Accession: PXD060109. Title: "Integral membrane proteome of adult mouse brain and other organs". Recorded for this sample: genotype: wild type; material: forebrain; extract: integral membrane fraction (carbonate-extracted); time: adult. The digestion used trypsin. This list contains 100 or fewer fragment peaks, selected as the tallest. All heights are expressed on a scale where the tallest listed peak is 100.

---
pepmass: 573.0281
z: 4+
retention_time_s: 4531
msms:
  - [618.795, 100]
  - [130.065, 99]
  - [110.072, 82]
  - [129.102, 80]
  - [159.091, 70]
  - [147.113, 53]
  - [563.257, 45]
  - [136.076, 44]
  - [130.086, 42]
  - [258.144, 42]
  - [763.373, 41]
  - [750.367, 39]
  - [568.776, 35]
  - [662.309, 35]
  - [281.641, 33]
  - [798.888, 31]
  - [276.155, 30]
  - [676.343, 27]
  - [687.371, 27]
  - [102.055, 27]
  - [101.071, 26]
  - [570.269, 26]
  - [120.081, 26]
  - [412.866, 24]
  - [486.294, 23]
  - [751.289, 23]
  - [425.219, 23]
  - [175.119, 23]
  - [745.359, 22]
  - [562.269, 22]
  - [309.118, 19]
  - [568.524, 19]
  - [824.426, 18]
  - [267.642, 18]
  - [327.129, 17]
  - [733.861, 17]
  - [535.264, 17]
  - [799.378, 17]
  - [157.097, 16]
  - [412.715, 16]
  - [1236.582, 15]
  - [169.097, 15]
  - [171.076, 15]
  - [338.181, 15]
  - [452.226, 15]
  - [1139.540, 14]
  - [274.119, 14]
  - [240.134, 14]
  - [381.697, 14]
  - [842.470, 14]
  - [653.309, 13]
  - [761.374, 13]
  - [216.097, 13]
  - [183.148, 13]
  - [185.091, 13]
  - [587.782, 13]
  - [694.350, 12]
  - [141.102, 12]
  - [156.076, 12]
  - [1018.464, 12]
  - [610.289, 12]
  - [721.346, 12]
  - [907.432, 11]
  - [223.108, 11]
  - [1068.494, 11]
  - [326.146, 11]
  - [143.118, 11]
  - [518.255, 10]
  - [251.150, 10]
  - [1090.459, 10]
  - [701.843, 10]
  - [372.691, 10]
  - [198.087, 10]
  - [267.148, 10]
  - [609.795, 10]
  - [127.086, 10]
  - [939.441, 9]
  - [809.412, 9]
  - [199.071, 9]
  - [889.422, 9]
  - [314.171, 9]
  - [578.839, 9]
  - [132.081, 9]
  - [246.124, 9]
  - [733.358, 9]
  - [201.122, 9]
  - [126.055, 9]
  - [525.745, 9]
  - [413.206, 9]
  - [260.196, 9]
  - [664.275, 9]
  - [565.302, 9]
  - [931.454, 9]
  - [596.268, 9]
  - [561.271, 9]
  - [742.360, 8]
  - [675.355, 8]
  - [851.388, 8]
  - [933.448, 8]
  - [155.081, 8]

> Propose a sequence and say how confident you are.
1) QSQVHLSWSPAEDHNSPIEK (prob. 0.99)

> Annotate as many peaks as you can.
101.071 a1; 102.055 Imm-E; 110.072 Imm-H; 129.102 y1-H2O; 130.086 y1-NH3; 141.102 int. PA-CO; 147.113 y1; 157.097 int. SP-CO; 159.091 Imm-W; 169.097 int. PA; 185.091 int. SP; 198.087 b2-H2O; 199.071 b2-NH3; 201.122 int. LS; 216.097 b2; 246.124 int. SW-CO; 251.150 int. HL; 258.144 y2-H2O; 274.119 int. SW; 276.155 y2; 281.641 b5-H2O++; 326.146 b3-H2O; 327.129 b3-NH3; 338.181 b6-H2O++; 381.697 b7-H2O++; 412.715 y7++; 412.866 y11+++; 452.226 int. SQVH; 486.294 y4; 518.255 b9-H2O++; 525.745 y9-H2O++; 562.269 b5-H2O; 563.257 b5-NH3; 568.524 precursor-H2O++++; 568.776 precursor-NH3++++; 570.269 y10++; 609.795 y11-H2O++; 618.795 y11++; 653.309 y12-H2O++; 662.309 y12++; 675.355 b6-H2O; 676.343 b6-NH3; 687.371 y6; 763.373 b7-NH3; 824.426 y7; 1068.494 y9; 1139.540 y10; 1236.582 y11

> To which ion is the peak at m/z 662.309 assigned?
Peak m/z 662.309 -> y12++: the last 12 residues (SPAEDHNSPIEK), charge 2+.

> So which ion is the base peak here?
The ion y11++ gives the peak at m/z 618.795; it corresponds to the last 11 residues (PAEDHNSPIEK), charge 2+.